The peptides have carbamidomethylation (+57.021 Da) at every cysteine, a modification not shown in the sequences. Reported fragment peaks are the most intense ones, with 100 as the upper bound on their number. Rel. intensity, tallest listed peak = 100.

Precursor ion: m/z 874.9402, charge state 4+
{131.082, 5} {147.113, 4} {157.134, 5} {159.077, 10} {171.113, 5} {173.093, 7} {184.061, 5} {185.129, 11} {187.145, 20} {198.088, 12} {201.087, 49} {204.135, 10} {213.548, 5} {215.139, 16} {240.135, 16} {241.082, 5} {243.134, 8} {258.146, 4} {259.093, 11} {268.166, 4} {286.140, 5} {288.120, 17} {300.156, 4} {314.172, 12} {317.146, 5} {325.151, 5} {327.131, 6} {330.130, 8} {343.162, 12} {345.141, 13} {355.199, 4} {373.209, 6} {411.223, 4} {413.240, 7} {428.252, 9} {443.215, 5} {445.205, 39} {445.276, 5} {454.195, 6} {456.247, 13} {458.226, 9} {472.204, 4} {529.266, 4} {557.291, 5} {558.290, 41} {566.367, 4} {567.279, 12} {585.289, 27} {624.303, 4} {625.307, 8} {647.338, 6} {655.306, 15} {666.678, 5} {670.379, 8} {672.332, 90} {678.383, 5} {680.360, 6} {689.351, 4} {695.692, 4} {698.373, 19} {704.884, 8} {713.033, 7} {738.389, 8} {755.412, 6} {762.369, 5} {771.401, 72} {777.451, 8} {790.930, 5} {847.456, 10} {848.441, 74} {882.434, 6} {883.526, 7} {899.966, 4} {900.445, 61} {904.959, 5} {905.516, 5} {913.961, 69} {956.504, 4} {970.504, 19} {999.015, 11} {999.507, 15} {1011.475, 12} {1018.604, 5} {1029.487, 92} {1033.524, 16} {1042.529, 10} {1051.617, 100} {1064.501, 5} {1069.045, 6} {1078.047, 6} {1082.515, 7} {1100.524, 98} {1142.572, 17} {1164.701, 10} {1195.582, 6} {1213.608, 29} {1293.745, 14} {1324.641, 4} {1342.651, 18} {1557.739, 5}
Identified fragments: 147.113 is y(1) | 204.135 is y(2) | 445.205 is y(5) | 558.290 is y(6) | 672.332 is y(7) | 771.401 is y(8) | 900.445 is y(9) | 1029.487 is y(10) | 1100.524 is y(11) | 1213.608 is y(12) | 1342.651 is y(13) | 1557.739 is y(16) | 215.139 is b(2) | 373.209 is b(4) | 905.516 is b(9) | 1018.604 is b(10) | 704.884 is b(13)++ | 755.412 is b(14)++ | 790.930 is b(15)++ | 848.441 is b(16)++ | 913.961 is b(17)++ | 970.504 is b(18)++ | 647.338 is b(18)+++ | 999.015 is b(19)++ | 1042.529 is b(20)++ | 1078.047 is b(21)++ | 1142.572 is b(22)++ | 655.306 is y(7)-NH3 | 882.434 is y(9)-H2O | 1011.475 is y(10)-H2O | 1082.515 is y(11)-H2O | 1324.641 is y(13)-H2O | 355.199 is b(4)-H2O | 904.959 is b(17)-H2O++ | 1033.524 is b(20)-H2O++ | 1069.045 is b(21)-H2O++ | 187.145 is a(2) | 131.082 is internal GT-CO | 157.134 is internal LA-CO | 159.077 is internal GT | 171.113 is internal IG | 173.093 is internal TA | 185.129 is internal LA | 201.087 is internal AE | 240.135 is internal LGS-H2O | 241.082 is internal EE-H2O | 243.134 is internal EL | 258.146 is internal LGS | 259.093 is internal EE | 268.166 is internal PVA | 288.120 is internal TAD | 314.172 is internal AEL | 325.151 is internal NLN(-nh3) | 330.130 is internal AEE | 343.162 is internal EVN | 345.141 is internal GSAE | 443.215 is internal ELAE | 456.247 is internal EVNL | 472.204 is internal EEVN
Best hit: TIGTKPVAHIDQFTADMLGSAELAEEVNLN(-nh3)GSGK, probability 70%
Measured neutral mass: 3495.732 Da

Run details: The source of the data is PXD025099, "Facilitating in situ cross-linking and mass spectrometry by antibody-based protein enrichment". Material from Homo sapiens was analysed. The sample: treatment: no cross-linker; extract: anti-CCT antibody immunoprecipitation. Digestion of the proteins employed trypsin. MS2 spectra: HCD, acquired on Q Exactive HF.